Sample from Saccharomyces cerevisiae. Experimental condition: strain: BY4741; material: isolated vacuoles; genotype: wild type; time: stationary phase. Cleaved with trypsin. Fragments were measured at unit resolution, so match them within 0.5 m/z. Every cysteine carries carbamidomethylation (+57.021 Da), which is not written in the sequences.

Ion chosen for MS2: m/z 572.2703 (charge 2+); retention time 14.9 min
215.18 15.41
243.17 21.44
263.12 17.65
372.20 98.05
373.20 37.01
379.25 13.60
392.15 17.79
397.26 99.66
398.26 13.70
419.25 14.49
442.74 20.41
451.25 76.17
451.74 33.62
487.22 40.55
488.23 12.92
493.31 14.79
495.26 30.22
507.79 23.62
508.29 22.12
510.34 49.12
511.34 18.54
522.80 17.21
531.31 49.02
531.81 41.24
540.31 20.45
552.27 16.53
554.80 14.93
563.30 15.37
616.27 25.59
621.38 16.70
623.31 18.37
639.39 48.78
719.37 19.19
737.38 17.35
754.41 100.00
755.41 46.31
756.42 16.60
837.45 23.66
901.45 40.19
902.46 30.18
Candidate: ELM[Oxidation]DEIHQL (prob. 99%)
Formula: C48H78N12O18S
Monoisotopic mass: 1142.5278 Da
Error: -1.5 ppm
Backbone bonds with an ion: 6 of 8
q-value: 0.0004
From protein: Hexokinase-1 (HXK1, P04806)
Position in protein: 22-30
Peptide ends: one end was not made by the enzyme
Stretches of unproven order: H7-L9
Fragment matches: y6 754.41, y3 397.26, b3-18 372.20, y7(2+) 451.25, y4 510.34, y5 639.39, y6 iso1 755.41, b4-18 487.22, y7 901.45, b5-18 616.27, y8(2+) 507.79, b2 243.17, a6 719.37, y4 iso1 511.34, y6-17 737.38, y5-18 621.38, a2 215.18, precursor-18(2+) 563.30, y4-17 493.31, y3 iso1 398.26, y3-18 379.25, b4-18 iso1 488.23